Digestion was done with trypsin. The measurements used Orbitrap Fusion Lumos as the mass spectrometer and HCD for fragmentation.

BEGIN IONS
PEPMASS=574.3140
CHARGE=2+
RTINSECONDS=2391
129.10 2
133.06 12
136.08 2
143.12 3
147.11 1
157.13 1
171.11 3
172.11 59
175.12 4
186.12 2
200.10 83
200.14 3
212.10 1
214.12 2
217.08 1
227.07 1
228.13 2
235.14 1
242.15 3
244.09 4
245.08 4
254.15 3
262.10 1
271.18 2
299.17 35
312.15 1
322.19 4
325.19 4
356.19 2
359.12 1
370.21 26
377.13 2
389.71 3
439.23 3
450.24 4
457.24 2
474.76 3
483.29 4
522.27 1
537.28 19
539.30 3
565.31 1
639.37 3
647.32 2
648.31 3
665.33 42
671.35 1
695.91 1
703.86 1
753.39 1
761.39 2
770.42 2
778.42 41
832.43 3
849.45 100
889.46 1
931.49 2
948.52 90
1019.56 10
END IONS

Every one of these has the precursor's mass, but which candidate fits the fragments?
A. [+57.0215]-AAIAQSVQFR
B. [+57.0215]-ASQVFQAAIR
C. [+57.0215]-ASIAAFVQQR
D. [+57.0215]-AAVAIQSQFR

[+57.0215]-AAVAIQSQFR (D). For the b and y ions, the match counts are 7 for A, 2 for B, 2 for C and 15 for D.

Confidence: 0.85
Identified fragments: 143.12 AV-CO internal, 171.11 AV internal, 172.11 a(2), 175.12 y(1), 200.10 b(2), 242.15 IQ internal, 271.18 a(3), 299.17 b(3), 322.19 y(2), 370.21 b(4), 389.71 y(6)^2, 450.24 y(3), 457.24 IQSQ internal, 474.76 y(8)^2, 483.29 b(5), 537.28 y(4), 565.31 p-H2O^2, 647.32 y(5)-H2O, 648.31 y(5)-NH3, 665.33 y(5), 761.39 y(6)-NH3, 778.42 y(6), 832.43 y(7)-NH3, 849.45 y(7), 931.49 y(8)-NH3, 948.52 y(8), 1019.56 y(9)